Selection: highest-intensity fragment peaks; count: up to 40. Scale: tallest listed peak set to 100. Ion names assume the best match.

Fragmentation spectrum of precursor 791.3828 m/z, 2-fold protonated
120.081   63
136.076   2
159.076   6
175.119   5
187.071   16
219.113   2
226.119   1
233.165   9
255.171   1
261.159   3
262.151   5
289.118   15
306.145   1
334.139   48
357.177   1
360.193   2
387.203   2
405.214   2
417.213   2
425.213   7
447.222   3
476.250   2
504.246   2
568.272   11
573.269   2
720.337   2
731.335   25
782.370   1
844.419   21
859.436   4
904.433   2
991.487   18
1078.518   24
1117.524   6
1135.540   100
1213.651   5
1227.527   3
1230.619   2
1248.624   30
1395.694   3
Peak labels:
120.081  imm. F
136.076  imm. Y
159.076  a2
175.119  y1
187.071  b2
219.113  AF internal
233.165  FL-CO internal
261.159  FL internal
262.151  y2
306.145  a3
334.139  b3
405.214  FLGS internal
425.213  y3
447.222  b4
476.250  a5
504.246  b5
568.272  y4
573.269  b6-H2O
720.337  b7-H2O
731.335  y5
782.370  precursor-H2O++
844.419  y6
991.487  y7
1078.518  y8
1117.524  y9-H2O
1135.540  y9
1230.619  y10-H2O
1248.624  y10
1395.694  y11
Proposed peptide: DAFLGSFLYE(+14.02)YSR - 90%
Molecular formula: C75H104N16O22 | Monoisotopic mass: 1580.7511 Da | Precursor mass error: -0.0 ppm | Bonds covered: 11 of 12 | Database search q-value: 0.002 | Observed mass: 1580.751 Da

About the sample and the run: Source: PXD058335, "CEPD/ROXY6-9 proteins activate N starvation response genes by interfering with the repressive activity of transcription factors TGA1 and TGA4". Species sampled: Arabidopsis thaliana. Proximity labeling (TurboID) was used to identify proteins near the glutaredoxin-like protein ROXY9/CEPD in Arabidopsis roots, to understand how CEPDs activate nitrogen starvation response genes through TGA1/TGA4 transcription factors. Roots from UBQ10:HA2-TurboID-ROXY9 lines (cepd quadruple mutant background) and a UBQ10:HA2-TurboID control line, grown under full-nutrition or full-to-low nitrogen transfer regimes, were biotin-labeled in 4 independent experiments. Sample conditions: strain: Col-0; material: root; treatment: biotin 150 µM, 1 h; extract: streptavidin pull-down of biotinylated proteins. For digestion, trypsin was used. The data come from Q Exactive HF. Where isotope peaks gave a fragment's charge, it was converted to its singly charged m/z.